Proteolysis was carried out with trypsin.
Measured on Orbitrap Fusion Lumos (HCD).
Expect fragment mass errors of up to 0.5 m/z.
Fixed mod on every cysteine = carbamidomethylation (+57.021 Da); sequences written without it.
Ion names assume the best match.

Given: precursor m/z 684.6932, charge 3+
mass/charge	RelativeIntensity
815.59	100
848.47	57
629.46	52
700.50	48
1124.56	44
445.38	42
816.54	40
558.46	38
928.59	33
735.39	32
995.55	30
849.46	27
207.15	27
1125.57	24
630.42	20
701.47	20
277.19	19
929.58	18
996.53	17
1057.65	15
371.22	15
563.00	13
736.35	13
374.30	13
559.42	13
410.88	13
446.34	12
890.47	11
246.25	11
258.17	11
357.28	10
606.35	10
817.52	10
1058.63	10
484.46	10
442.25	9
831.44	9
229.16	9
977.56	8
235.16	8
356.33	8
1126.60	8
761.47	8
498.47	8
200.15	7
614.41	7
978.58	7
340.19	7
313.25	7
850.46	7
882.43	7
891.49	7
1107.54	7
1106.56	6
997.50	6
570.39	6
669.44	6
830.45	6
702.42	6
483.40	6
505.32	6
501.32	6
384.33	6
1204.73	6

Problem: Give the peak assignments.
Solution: 246.25 is y2 | 374.30 is y3 | 445.38 is y4 | 558.46 is y5 | 629.46 is y6 | 700.50 is y7 | 815.59 is y8 | 928.59 is y9 | 1057.65 is y10 | 1204.73 is y11 | 235.16 is b2 | 606.35 is b5 | 735.39 is b6 | 848.47 is b7 | 995.55 is b8 | 498.47 is b8++ | 1124.56 is b9 | 563.00 is b9++ | 229.16 is y2-NH3 | 356.33 is y3-H2O | 357.28 is y3-NH3 | 830.45 is b7-H2O | 977.56 is b8-H2O | 1106.56 is b9-H2O | 1107.54 is b9-NH3 | 207.15 is a2 | 446.34 is y4 M+1 | 559.42 is y5 M+1 | 630.42 is y6 M+1 | 701.47 is y7 M+1 | 736.35 is b6 M+1 | 816.54 is y8 M+1 | 849.46 is b7 M+1 | 929.58 is y9 M+1 | 996.53 is b8 M+1 | 1058.63 is y10 M+1 | 1125.57 is b9 M+1

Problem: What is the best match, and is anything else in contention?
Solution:
1. SFDKQELFEIDAAIAQVK, confident